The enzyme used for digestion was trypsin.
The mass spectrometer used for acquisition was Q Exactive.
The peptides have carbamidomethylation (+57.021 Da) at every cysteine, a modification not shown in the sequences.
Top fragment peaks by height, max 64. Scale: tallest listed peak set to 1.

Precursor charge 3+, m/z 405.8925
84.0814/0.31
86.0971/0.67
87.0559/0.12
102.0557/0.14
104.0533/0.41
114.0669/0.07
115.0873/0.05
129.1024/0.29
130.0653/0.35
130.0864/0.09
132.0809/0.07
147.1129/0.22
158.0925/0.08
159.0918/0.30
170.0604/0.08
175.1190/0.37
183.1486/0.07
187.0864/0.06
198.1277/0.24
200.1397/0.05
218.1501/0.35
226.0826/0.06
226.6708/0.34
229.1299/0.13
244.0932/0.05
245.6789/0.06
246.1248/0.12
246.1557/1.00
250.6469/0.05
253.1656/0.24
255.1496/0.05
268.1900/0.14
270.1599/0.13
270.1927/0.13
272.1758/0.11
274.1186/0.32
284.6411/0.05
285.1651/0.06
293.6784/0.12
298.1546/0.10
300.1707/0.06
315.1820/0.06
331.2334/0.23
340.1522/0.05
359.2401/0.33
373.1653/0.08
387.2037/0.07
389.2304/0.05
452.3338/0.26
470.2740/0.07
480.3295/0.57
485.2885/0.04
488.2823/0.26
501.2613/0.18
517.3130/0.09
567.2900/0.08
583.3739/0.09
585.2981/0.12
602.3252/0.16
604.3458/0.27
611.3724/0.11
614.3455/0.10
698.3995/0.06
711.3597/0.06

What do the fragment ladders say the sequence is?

Precursor record: m/z 405.8925 | charge 3+ | neutral mass 1214.656 Da.

y-ion ladder, read starting at the C-terminus, from H2O plus a proton (19.018):
y1 175.1190: +156.1012 = R
y2 246.1557: +71.0367 = A
y3 359.2401: +113.0844 = L/I
y4 488.2823: +129.0422 = E
y5 602.3252: +114.0429 = N
From the end of the y ladder to the whole peptide (MH+): 613.34 = a gap that this step does not resolve

Beginning at a proton (1.007), read the b ions from the N-terminus:
b2 315.1820: +314.1747 = tentatively K + W, order unknown
b3 501.2613: +186.0793 = W
b4 614.3455: +113.0842 = L/I

So far the sequence reads (314.1747 Da)WLNELAR, with masses in place of the unread parts. I and L are not distinguished.

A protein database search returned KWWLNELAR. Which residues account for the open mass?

Gap 314.1747 -> KW (314.174)
Total: 1214.656 Da calculated, 1214.656 Da from the precursor.

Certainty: high
Interpreted peaks:
- 175.12: y1 +R
- 246.16: y2 +A
- 359.24: y3 +L
- 488.28: y4 +E
- 602.33: y5 +N
- 315.18: b2 +KW
- 158.09: b2++
- 501.26: b3 +W
- 614.35: b4 +L
- 229.13: y2-NH3
- 470.27: y4-H2O
- 585.30: y5-NH3
- 298.15: b2-NH3
- 711.36: b5-NH3
- 84.08: immonium K-NH3
- 86.10: immonium L/I
- 87.06: immonium N
- 102.06: immonium E
- 159.09: immonium W
Likely interfering peptide: LRPLMSWIAK/3 at m/z 405.57, with y1 147.11, y2 218.15, b2 270.19, y3 331.23, b4 480.33, y4 517.31, y5 604.35, b5 611.37, b6 698.40